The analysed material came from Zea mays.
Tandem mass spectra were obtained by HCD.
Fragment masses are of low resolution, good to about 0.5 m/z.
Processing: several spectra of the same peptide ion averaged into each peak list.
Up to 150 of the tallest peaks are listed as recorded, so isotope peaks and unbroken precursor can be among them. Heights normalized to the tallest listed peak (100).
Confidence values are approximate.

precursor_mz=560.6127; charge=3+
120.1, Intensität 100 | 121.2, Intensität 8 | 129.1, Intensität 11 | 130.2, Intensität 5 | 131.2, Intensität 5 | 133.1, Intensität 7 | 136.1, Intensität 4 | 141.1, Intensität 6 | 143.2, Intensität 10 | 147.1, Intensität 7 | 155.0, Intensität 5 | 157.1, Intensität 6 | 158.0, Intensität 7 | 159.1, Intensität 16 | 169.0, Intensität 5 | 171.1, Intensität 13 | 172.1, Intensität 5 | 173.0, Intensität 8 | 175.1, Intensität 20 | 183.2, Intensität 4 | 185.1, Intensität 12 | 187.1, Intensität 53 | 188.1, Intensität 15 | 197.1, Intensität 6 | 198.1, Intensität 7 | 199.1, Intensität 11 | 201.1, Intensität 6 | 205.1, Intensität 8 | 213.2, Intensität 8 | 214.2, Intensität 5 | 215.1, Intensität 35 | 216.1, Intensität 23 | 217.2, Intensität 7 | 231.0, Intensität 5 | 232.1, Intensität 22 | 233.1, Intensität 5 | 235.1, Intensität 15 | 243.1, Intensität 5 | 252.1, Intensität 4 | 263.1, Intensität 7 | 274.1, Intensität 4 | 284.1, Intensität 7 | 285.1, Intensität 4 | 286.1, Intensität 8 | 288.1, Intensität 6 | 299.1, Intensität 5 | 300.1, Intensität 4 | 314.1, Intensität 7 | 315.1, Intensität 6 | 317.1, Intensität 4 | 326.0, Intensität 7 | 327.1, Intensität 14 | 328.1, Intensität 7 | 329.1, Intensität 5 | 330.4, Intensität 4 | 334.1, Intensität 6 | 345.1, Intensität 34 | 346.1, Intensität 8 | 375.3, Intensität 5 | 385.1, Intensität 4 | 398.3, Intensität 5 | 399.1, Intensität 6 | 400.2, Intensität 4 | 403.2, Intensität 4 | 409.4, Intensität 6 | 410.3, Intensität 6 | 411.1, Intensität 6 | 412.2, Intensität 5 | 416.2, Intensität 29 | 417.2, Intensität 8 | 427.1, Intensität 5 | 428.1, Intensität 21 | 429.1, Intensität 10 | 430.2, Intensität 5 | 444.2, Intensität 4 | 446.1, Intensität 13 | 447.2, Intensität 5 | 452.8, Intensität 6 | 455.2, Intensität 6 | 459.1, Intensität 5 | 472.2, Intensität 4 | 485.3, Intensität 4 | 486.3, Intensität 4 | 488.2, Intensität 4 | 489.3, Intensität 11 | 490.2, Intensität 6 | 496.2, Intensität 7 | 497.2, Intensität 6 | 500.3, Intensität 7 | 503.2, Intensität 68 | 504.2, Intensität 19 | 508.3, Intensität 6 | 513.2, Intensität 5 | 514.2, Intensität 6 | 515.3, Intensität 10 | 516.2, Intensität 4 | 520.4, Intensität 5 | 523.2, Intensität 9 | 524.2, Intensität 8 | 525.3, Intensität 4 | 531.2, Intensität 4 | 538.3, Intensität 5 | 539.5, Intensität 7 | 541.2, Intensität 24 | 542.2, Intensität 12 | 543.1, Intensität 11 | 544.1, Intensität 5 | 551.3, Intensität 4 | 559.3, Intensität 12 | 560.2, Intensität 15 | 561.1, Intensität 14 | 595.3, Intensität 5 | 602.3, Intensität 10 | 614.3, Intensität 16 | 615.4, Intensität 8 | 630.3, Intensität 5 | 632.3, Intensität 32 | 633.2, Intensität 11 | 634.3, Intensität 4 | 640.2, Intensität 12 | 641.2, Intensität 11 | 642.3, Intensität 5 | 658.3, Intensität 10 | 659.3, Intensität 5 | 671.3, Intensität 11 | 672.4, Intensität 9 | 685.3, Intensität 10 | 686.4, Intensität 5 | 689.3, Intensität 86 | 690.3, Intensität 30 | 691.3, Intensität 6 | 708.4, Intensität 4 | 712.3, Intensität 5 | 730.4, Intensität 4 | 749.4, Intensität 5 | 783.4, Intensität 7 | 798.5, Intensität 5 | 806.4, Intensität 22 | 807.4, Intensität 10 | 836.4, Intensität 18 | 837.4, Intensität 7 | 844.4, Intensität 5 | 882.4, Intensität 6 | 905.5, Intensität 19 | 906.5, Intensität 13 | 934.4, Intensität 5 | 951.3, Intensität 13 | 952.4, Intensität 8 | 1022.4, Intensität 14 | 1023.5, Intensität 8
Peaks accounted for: 175.1 = y_1 +R; 232.1 = y_2 +G; 416.2 = y_4 +AI; 503.2 = y_5 +S; 632.3 = y_6 +E; 689.3 = y_7 +G; 836.4 = y_8 +F; 951.3 = y_9 +D; 1022.4 = y_10 +A; 446.1 = b_4; 658.3 = b_6 +LV; 844.4 = b_8 +AD; 215.1 = y_2-NH3; 614.3 = y_6-H2O; 671.3 = y_7-H2O; 428.1 = b_4-H2O; 541.2 = b_5-H2O; 640.2 = b_6-H2O; 327.1 = b_3-H2O or y_3-H2O; 345.1 = y_3 or b_3; 120.1 = immonium F; 417.2 = y_4+i; 447.2 = b_4+i; 504.2 = y_5+i; 615.4 = y_6-H2O+i; 633.2 = y_6+i; 659.3 = b_6+i; 690.3 = y_7+i; 837.4 = y_8+i; 952.4 = y_9+i; 1023.5 = y_10+i
Top candidate: NTETLVADFGESAIGR
Conf.: near certain
Modified residues: none | Calculated mass: 1678.8162 Da | Cleavages seen: 10 of 15 | Residues the ladder does not order: N1-T4, L5-V6, A13-I14